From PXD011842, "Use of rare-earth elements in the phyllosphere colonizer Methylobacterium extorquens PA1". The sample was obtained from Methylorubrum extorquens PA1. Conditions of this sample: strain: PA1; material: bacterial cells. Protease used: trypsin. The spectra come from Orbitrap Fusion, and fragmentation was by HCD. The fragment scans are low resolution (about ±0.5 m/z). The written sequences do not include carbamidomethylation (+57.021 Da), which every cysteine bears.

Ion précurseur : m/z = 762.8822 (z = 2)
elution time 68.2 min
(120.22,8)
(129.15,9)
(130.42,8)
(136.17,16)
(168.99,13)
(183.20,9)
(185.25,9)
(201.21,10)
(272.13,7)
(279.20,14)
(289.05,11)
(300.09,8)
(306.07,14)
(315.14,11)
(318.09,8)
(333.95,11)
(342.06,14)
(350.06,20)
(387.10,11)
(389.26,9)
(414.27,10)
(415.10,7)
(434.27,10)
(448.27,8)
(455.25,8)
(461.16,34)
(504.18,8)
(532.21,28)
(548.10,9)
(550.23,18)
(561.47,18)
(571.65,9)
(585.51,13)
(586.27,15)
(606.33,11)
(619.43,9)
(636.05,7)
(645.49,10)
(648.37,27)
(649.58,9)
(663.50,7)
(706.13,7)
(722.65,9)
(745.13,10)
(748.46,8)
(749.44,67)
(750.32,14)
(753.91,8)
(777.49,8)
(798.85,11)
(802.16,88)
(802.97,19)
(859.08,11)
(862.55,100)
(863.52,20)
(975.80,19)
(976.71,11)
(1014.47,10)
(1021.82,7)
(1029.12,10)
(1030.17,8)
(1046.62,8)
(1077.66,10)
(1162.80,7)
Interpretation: EAYDAILTSGDLTR, probability 0.99
Calculated mass: 1523.7468 Da; Mass error: +2.0 ppm; Share of listed intensity explained: 41%; Cleavages seen: 8 of 13; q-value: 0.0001; Precursor neutral mass: 1523.750 Da
Interpreted peaks: 389.26 y3 +LTR | 561.47 y5 +GD | 648.37 y6 +S | 749.44 y7 +T | 862.55 y8 +L | 1046.62 y10 +AI | 201.21 b2 +EA | 550.23 b5 +YDA | 663.50 b6 +I | 183.20 b2-H2O | 461.16 b4-H2O | 532.21 b5-H2O | 748.46 a7 | 753.91 parent-H2O(2+) | 136.17 imm Y | 750.32 y7 isotope | 863.52 y8 isotope